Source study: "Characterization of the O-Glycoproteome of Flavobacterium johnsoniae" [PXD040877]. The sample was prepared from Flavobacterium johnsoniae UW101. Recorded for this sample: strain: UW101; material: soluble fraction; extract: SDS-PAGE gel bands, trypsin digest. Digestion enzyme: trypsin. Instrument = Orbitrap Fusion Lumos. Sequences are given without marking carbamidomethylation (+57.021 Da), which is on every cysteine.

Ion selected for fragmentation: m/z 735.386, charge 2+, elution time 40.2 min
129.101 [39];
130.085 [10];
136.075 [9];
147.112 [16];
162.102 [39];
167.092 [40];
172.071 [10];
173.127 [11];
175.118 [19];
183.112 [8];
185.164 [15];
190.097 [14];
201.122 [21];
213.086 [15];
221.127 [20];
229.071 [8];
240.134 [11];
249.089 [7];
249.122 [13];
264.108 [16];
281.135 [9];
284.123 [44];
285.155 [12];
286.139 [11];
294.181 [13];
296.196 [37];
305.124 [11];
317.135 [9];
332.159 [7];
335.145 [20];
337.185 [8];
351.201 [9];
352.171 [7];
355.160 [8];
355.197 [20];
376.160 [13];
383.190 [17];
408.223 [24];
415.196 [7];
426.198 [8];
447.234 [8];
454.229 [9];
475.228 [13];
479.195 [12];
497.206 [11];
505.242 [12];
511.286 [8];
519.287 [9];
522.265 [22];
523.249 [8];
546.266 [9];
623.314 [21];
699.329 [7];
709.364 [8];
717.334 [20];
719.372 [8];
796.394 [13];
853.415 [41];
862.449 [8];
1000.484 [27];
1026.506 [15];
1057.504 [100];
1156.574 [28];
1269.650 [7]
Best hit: ISLVGFGSW(kyn)SVSAR (confidence 90%)
Modified residues: oxidation to kynurenine on W9
Monoisotopic mass: 1468.7674 Da
Explained intensity: 31%
From protein: Histone family protein DNA-binding protein (Fjoh_0139, A5FNN8)
Position in protein: 42-55
Protein's organism: Flavobacterium johnsoniae
Precursor neutral mass: 1468.757 Da
Assignments:
175.12	y1
519.29	y5
709.36	y6
796.39	y7
853.42	y8
1000.48	y9
1057.50	y10
1156.57	y11
1269.65	y12
201.12	b2
183.11	b2-H2O
296.20	b3-H2O
173.13	a2